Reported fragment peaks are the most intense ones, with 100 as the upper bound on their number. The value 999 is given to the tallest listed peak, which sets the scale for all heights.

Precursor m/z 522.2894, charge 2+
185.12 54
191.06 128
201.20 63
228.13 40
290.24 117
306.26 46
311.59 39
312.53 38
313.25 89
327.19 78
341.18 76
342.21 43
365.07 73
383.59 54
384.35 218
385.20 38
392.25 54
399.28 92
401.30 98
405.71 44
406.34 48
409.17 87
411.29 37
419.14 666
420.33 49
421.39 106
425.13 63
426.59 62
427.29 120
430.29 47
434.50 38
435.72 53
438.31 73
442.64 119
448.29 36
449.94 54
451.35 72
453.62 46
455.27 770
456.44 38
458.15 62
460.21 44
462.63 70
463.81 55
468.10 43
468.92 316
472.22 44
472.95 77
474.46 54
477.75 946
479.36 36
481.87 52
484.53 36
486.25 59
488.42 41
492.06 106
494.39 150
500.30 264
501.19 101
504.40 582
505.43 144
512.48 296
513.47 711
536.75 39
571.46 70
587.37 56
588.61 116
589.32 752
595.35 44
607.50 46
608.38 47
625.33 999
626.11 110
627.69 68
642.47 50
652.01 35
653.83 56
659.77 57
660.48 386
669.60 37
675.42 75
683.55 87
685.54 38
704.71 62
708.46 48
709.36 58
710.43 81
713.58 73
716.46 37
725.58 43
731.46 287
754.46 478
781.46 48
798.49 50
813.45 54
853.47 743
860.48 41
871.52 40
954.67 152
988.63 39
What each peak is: 191.06: y2, 290.24: y3, 419.14: y4, 589.32: y6, 660.48: y7, 731.46: y8, 185.12: b2, 313.25: b3, 384.35: b4, 455.27: b5, 512.48: b6, 625.33: b7, 754.46: b8, 853.47: b9, 954.67: b10, 401.30: y4-H2O, 642.47: y7-H2O, 438.31: b5-NH3, 494.39: b6-H2O, 607.50: b7-H2O, 608.38: b7-NH3, 513.47: precursor-H2O^2+, 385.20: b4 M+1, 420.33: y4 M+1, 456.44: b5 M+1
Hits:
* ALQAAGLEVTA: 0.99
Molecular formula: C45H78N12O16 | Monoisotopic mass: 1042.5659 Da | Precursor error: -1.6 ppm | Explained intensity: 54% | Cleavages seen: 9 of 10 | Neutral mass: 1042.564 Da | Cleavage: one end was not made by the enzyme

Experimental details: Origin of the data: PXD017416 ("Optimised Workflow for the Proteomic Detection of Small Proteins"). The sample: organism: Bacillus subtilis; strain: 168 trp+; material: cells; extract: Arg-C digest; method: LTQ Orbitrap Elite, CID. The data were collected using CID fragmentation. Fragments were measured at unit resolution, so match them within 0.5 m/z.